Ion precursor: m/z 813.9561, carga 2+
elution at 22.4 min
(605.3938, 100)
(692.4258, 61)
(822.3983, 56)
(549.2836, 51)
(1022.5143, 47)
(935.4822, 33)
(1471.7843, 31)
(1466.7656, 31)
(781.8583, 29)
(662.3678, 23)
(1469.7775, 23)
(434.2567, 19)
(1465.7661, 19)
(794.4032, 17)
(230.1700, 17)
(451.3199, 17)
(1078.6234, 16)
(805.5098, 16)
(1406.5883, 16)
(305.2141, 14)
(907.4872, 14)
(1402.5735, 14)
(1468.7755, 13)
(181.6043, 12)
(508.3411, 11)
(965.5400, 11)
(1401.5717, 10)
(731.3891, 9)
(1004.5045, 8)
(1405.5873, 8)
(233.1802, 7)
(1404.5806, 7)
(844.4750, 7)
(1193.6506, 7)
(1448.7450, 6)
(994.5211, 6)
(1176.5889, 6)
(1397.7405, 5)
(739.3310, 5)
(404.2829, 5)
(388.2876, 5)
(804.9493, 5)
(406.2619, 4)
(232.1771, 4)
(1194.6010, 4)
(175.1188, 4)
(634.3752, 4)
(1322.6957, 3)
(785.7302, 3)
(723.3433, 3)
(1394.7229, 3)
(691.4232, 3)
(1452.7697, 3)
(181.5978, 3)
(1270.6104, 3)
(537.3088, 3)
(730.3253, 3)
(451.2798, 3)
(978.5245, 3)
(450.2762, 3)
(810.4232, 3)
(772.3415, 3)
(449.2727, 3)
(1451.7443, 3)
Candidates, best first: {"(tmtpro)-EDLC(cam)ISPGK(tmtpro)": 0.99}
Modified residues: a TMTpro tag on the N-terminus, carbamidomethylation on C4 and a TMTpro tag on K9 | Matched intensity: 62% | Backbone bonds with an ion: 8 of 8 | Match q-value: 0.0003 | Source protein: Exosome complex component RRP43 (Exosc8, Q9D753) | Residues: 122-130
Peak assignments: 305.2141 cleaved tag, 406.2619 a(1), 434.2567 b(1), 451.3199 y(1), 508.3411 y(2), 549.2836 b(2), 605.3938 y(3), 634.3752 a(3), 662.3678 b(3), 692.4258 y(4), 794.4032 a(4), 804.9493 p-H2O++, 805.5098 y(5), 822.3983 b(4), 907.4872 a(5), 935.4822 b(5), 965.5400 y(6), 994.5211 a(6), 1004.5045 b(6)-H2O, 1022.5143 b(6), 1078.6234 y(7), 1176.5889 b(8), 1193.6506 y(8)

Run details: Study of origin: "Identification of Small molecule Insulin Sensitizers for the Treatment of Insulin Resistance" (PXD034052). The origin of the sample is Mus musculus. The sample: multiplex: pooled TMTpro-16plex channels of mixed experimental conditions. Proteolysis was carried out with trypsin. MS/MS on Orbitrap Eclipse, fragmentation by HCD.